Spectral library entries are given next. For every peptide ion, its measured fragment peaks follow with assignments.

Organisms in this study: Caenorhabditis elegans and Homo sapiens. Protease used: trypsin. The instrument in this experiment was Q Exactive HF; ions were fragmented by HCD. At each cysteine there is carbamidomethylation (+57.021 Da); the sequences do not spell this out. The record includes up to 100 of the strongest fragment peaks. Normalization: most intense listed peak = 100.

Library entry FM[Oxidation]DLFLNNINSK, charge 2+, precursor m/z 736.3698
102.06 4
110.07 11
120.08 76 imm(F)
128.08 2
129.10 11 y1-H2O
130.09 8 y1-NH3
136.08 12
141.10 9
147.11 14 y1
155.08 2
157.13 2
169.10 17
171.08 4
171.11 3
173.13 6
175.12 11
183.15 6
185.09 4
185.13 2
185.16 3
187.11 3
187.14 3
191.08 2
197.13 3
199.07 3
199.18 2
200.14 4 int(LN-CO)
201.12 9 int(DL-CO)
203.12 12
211.14 4
212.10 4
213.09 2
214.09 100
215.14 5
216.10 2
216.14 3 y2-H2O
228.13 10 int(LN)
229.09 8 int(NN)
229.12 5 int(DL)
231.11 16 b2-CH4SO
233.17 14 int(LF-CO)
234.14 13 y2
240.13 3
243.13 3
244.17 3
255.14 3
258.14 3
261.16 11 int(LF)
263.07 18 int(M[Oxidation]D)
272.12 3
272.17 8
274.16 3
276.13 2
278.09 5
282.18 4
295.11 23 b2
312.16 3
313.15 3
325.15 3
331.16 9 y3-NH3
341.22 5
342.18 12 int(LNN)
346.14 15 b3-CH4SO
348.19 27 y3
375.20 3 int(FLN)
376.15 9 int(M[Oxidation]DL)
376.19 5
401.21 3
410.14 51 b3
431.23 4
444.23 3
459.22 3 b4-CH4SO
461.27 10 y4
489.25 4 int(FLNN)
495.22 7 a4
523.22 7 b4
557.21 3
557.31 3 y5-H2O
558.29 4 y5-NH3
574.33 2
575.32 10 y5
602.33 4
619.79 3
628.80 3
654.33 3
655.31 2
672.33 7 y6-NH3
689.36 18 y6
700.33 4
704.36 3 precursor-CH4SO++
785.41 3 y7-NH3
802.45 19 y7
813.41 2
830.44 2
932.49 3 y8-NH3
949.51 18 y8
978.48 3
1062.60 6 y9
1177.62 12 y10
1190.49 6
Reliability: 99%

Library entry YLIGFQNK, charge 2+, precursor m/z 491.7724
70.07 6
72.08 17
74.06 1
84.04 3 imm(Q-NH3)
84.08 7 imm(K-NH3)
86.10 60 imm(L/I)
87.06 1 imm(N)
101.07 7 imm(Q)
102.06 1
110.07 4
119.05 2
120.08 13 imm(F)
129.10 12 y1-H2O
130.09 5 y1-NH3
136.08 100 imm(Y)
136.09 2
143.12 1 int(IG-CO)
146.09 1
147.11 8 y1
155.12 7
157.10 1
158.09 1
159.09 1
165.10 3
169.13 2
171.11 2 int(IG)
173.13 3
175.12 6
177.10 4 int(GF-CO)
181.10 2
183.11 5
183.15 3
185.09 1
185.16 4
197.09 1
197.13 1
199.18 4 int(LI-CO)
201.12 3
204.14 2
205.10 4 int(GF)
209.09 3
210.05 2
213.16 1
223.11 1
226.12 5
227.18 1 int(LI)
228.17 1
229.13 2
240.13 2
243.11 3 int(QN)
243.14 1 y2-H2O
244.09 2
244.13 3 y2-NH3
249.13 2
249.16 65 a2
249.18 1
249.19 1
261.16 14 y2
268.20 3
273.16 1
276.13 4 int(FQ)
277.15 17 b2
280.17 2
282.18 1
284.20 1 int(LIG)
301.19 2
302.73 1
318.18 2 int(IGF)
333.16 4 int(GFQ)
335.21 1
347.17 2
353.19 1
354.18 3
355.16 2
367.27 3
371.20 6 y3-H2O
372.19 8 y3-NH3
376.69 1
389.21 4 y3
416.26 7
446.24 3 int(IGFQ)
448.18 1
461.72 1
531.28 2
536.28 4 y4
558.27 1
560.28 1
561.27 1
576.28 3 y5-NH3
588.31 12
593.30 21 y5
689.36 3 y6-NH3
706.39 18 y6
770.42 2
798.41 7
799.40 1
819.47 3 y7
883.49 3
Reliability: 99%

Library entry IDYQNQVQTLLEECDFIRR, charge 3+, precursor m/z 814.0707
169.13 8
171.11 14
175.12 47 y1
181.10 26
183.11 20
183.15 11
186.09 9
186.12 14
187.14 8
197.13 39
199.11 10
199.18 13
200.10 12
201.12 31 a2
214.12 18
215.14 21
217.08 9
219.12 11
226.08 11
227.10 25
227.18 11
228.13 19
229.12 45 b2
230.08 11
242.15 88
243.11 21
249.16 15
251.10 25
251.15 8
260.20 17
271.14 10
271.18 13
277.15 12
279.10 11
292.13 27
294.18 12
299.17 14
313.19 14
325.19 11
328.16 13
331.23 26
342.18 10 int(NQV)
354.14 11
362.14 10
374.17 9 b3-H2O
392.18 12 b3
398.22 9
409.21 10
424.19 16
430.30 22
577.33 8
591.37 29 y4
619.30 9 y9++
630.42 18
675.84 11 y10++
678.01 9
726.37 25 y11++
747.44 20
759.46 27
781.39 14 y12-H2O++
781.89 27 y12-NH3++
789.89 10
790.40 62 y12++
839.93 65 y13++
858.53 18
876.49 26
877.47 8
895.45 33 y14-NH3++
903.96 32 y14++
938.46 8
943.46 9
952.48 24 y15-NH3++
960.99 100 y15++
973.56 19
978.45 9 y7-NH3
989.57 16
1016.50 53 y16-NH3++
1025.01 26 y16++
1030.49 10
1087.60 39
1104.60 30
1106.55 29 y17++
1107.52 22
1155.56 12 y18-NH3++
1156.04 11
1164.07 25 y18++
1164.55 38
1165.04 14
1200.68 11
1203.66 20
1220.58 13 y9-NH3
1245.58 14
1247.61 9
1257.70 19
1286.68 10
1287.70 12
1314.72 49
1350.68 9 y10
1385.76 29
1434.71 9 y11-NH3
Reliability: 99%

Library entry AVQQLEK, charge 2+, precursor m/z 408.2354
70.07 4
72.08 41 imm(V)
84.05 5 imm(E-H2O)
84.08 6 imm(K-NH3)
86.09 1
86.10 25 imm(L/I)
101.07 11 imm(Q)
102.06 3 imm(E)
110.07 2
115.09 2
117.10 2
120.08 1
129.07 3
129.10 10 y1-H2O
130.09 8 y1-NH3
136.08 1
143.12 100 a2
146.09 3
147.11 18 y1
171.11 22 b2
175.12 3
185.17 8
197.13 2
210.05 2
212.10 1
213.16 2
214.16 1 int(QL-CO)
215.14 4 int(LE-CO)
224.14 1
226.12 4
228.13 2 int(VQ)
239.11 6
240.10 8
240.13 3
242.15 2 int(QL)
243.13 3 int(LE)
257.12 8 int(QQ)
258.15 8 y2-H2O
276.16 9 y2
299.17 2 b3
308.16 1
314.18 7 y5-H2O++
325.19 4
352.20 4
353.18 7
356.19 1 int(VQQ)
369.19 2
370.21 3 int(QQL)
372.72 1 y6++
386.21 4
389.24 10 y3
481.24 4
499.28 1
500.27 5 y4-NH3
517.30 5 y4
602.29 9
609.34 2
610.33 3
627.35 10 y5-H2O
628.33 19 y5-NH3
645.36 14 y5
701.36 2
744.43 2 y6
Reliability: 98%

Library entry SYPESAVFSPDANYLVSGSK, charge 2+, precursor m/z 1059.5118
147.11 63 y1
171.11 21
175.12 37
181.10 28
183.15 20
185.09 23
197.13 58
199.07 15
199.11 52
201.12 30
203.10 18
204.09 15
211.14 22
213.09 73
213.12 12
215.14 100
216.10 20
216.14 13 y2-H2O
223.11 32 a2
225.12 39
226.12 12 int(VSG-H2O)
227.10 76
229.12 26
234.14 23 y2
235.11 13
240.13 15 int(SAV-H2O)
242.15 13
243.13 44
244.13 13 int(VSG)
256.13 12
258.14 43 int(SAV)
261.16 22
276.16 26
277.12 13
280.17 28
284.12 26 int(PDA)
296.12 27 int(PES-H2O)
298.18 26
302.71 16
313.15 15
314.13 63 int(PES)
324.16 13
326.17 44
333.18 13
367.16 33
377.20 55
378.20 48 y4
383.20 13
385.17 52 int(PESA)
391.20 12
403.20 12
453.16 12
456.24 24
477.27 21 y5
484.24 32 int(PESAV)
489.24 12
506.25 13
590.35 17 y6
599.25 22
602.29 16
617.26 23 b6-H2O
621.27 12
666.30 13
686.33 16
704.35 69
716.33 23 b7-H2O
745.34 13
781.38 18
881.40 14 b8
887.42 28
887.92 37
888.43 49
913.43 14
920.42 20
934.44 14 y18++
937.95 18
938.49 22 y9
975.47 12
976.49 16
1049.98 17
1050.50 25 precursor-H2O++
1070.49 17
1150.58 64 y11
1237.62 59 y12
1238.60 22
1285.59 27
1286.61 25
1384.67 81 y13
1385.66 28
1394.67 14
1412.65 21
1413.64 35
1414.67 21
1449.66 22
1450.64 23
1483.74 23 y14
1740.81 23 b16
1773.79 35
1774.83 21
1775.81 26
Reliability: 99%

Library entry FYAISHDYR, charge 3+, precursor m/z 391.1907
84.05 16
84.08 19
86.10 80 imm(L/I)
87.06 5
88.04 4 imm(D)
101.07 32
102.06 5
104.05 2
107.05 5
110.07 23 imm(H)
112.09 3 imm(R-NH3)
116.07 3
120.08 100 imm(F)
128.07 6
129.10 22
130.09 16
131.06 4
136.06 2
136.08 93 imm(Y)
141.10 5
142.09 2
143.12 5
147.04 3
147.11 33
149.01 2
149.02 70
152.07 4
157.13 21 int(AI-CO)
158.09 3 y1-NH3
159.09 3
164.04 8
165.05 8
166.06 3
167.03 14
169.10 4
169.13 2
170.06 3
173.13 5 int(IS-CO)
175.12 19 y1
179.03 3
180.04 3
181.10 4
185.13 7 int(AI)
185.17 2
187.11 2
187.14 3
195.09 3
199.18 4
200.14 3
201.12 8 int(IS)
207.11 11 int(YA-CO)
213.03 4
215.14 3
216.07 2
217.13 10
218.15 4
225.10 5 int(SH)
235.11 10 int(YA)
235.14 30
244.17 12
244.98 12
245.13 7
246.18 2
249.16 2
251.15 5
253.09 3 int(HD)
260.20 2
262.15 4
263.14 8
272.17 4
283.14 12 a2
287.14 3
292.13 8
293.68 3
294.18 7
295.64 10 y4++
304.16 4
307.67 4
311.10 4
315.20 4
324.13 3
329.15 3
329.19 6
338.18 30 y2
339.15 16 y5++
339.66 4
340.13 3 int(SHD)
343.19 3
354.20 2
358.20 3
362.18 4
373.17 2
395.69 4 y6++
431.21 4 y7++
453.21 5 y3
513.31 3
590.27 4 y4
626.40 2
677.30 17 y5
790.39 4 y6
Reliability: 99%